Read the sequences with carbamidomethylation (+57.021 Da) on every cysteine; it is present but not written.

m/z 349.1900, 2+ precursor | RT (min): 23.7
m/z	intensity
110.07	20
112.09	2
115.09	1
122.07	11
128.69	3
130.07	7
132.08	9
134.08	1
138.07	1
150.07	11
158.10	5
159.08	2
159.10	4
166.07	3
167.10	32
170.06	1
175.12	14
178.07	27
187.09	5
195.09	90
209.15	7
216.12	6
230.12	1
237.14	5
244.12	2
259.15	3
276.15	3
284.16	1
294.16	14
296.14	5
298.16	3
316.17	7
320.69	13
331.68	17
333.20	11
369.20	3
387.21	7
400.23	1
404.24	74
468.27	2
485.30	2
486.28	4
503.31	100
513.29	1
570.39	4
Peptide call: GHVAGTR (prob. 60%)
Matched peaks: nothing assigned

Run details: The origin of the sample is Homo sapiens. Peptides were fragmented with HCD.